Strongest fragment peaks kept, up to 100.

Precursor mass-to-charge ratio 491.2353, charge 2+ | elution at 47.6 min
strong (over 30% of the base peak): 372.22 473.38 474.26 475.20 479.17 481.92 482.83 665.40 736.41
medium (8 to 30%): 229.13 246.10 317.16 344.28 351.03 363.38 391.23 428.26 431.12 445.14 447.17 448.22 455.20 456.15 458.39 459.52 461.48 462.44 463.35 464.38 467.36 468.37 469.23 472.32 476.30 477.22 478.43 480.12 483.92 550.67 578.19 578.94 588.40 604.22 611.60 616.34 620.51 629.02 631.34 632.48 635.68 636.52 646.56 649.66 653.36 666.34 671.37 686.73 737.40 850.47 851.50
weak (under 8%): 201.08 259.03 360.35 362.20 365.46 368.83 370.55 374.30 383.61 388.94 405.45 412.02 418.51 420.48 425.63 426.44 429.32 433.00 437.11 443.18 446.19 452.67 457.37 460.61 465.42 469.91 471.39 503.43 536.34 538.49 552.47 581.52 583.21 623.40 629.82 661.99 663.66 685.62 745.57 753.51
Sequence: MNAWQGFK
Estimated confidence: almost certain
PTMs: none; Elemental formula: C45H64N12O11S; Calculated monoisotopic mass: 980.4538 Da; Precursor mass error: +2.3 ppm; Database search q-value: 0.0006; Measured neutral mass: 980.456 Da
Interpreted peaks:
b2-NH3 229.13
b2 246.10
b3 317.16
y4 479.17
precursor-H2O++ 481.92
b5 631.34
y5 665.40
y5 isotope 666.34
y6 736.41
y6 isotope 737.40
y7 850.47
y7 isotope 851.50

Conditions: The biological material was derived from Clostridioides difficile 050-P50-2011. Peptides were produced with trypsin as the protease. Instrument: LTQ Orbitrap Elite, CID. Fragment tolerance: 0.5 m/z.